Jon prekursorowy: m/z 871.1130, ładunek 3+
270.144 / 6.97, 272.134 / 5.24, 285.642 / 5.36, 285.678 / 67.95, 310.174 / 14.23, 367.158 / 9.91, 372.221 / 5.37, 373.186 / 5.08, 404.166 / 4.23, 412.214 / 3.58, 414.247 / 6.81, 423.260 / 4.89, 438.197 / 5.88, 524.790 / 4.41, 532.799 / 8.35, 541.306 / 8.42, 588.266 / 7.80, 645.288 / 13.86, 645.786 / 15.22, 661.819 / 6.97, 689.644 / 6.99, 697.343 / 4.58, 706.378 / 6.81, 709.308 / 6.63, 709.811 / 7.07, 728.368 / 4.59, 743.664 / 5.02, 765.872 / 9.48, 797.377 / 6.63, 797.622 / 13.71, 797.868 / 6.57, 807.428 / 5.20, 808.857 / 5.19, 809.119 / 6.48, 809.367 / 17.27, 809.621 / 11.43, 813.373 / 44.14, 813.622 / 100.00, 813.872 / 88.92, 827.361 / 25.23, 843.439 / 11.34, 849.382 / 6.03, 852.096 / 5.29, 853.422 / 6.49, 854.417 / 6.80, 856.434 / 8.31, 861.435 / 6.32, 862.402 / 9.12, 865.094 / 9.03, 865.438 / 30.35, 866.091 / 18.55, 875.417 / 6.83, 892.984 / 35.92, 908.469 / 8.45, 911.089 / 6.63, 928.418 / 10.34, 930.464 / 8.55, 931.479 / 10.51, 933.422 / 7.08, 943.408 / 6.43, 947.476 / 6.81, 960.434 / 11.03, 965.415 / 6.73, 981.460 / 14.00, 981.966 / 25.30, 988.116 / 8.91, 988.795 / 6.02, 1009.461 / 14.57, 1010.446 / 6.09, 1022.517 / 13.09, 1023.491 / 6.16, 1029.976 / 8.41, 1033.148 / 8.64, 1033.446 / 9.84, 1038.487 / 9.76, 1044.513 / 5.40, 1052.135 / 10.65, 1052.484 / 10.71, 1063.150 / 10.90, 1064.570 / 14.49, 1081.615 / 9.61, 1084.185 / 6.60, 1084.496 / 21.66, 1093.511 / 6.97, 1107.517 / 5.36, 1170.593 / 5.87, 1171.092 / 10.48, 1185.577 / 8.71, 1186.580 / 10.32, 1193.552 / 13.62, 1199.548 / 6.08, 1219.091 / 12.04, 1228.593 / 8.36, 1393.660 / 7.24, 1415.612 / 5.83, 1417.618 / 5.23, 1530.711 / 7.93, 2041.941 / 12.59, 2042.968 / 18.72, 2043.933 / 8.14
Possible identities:
1. RDGAPSQDTPSSFALPVVTDRPAAR 0.90
Mods: none
Formula: C111H179N35O38
Monoisotopic mass: 2610.3150 Da
Precursor error: +0.8 ppm
Matched intensity: 26%
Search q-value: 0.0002
Protein match: Molybdopterin oxidoreductase, iron-sulfur binding subunit (MXAN_6079, Q1CZF9)
Protein positions: 5-29
Protein's organism: Myxococcus xanthus
Neutral mass: 2610.317 Da
Stretches of unproven order: R1-D2, G3-D8, P10-S12, F13-A14, P16-D20, P22-A24
Peak identities:
414.247 y(4)
285.678 y(5) 2+
1081.615 y(10)
541.306 y(10) 2+
892.984 y(17) 2+
1170.593 y(23) 2+
272.134 b(2)
827.361 b(8)
928.418 b(9)
1199.548 b(12)
1417.618 b(14)
709.308 b(14) 2+
1530.711 b(15)
765.872 b(15) 2+
1219.091 b(24) 2+
1064.570 y(10)-NH3
532.799 y(10)-NH3 2+
809.367 b(8)-H2O
865.094 p-H2O 3+
865.438 p-NH3 3+
709.811 b(14) 2+ isotope
1171.092 y(23) 2+ isotope

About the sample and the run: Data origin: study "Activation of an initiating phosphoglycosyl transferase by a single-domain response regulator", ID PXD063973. The specimen is from Myxococcus xanthus DK 1622. Conditions of this sample: strain: DK1622 background; material: cells. Protease used: trypsin. Recorded with HCD fragmentation (instrument: Orbitrap Exploris 480).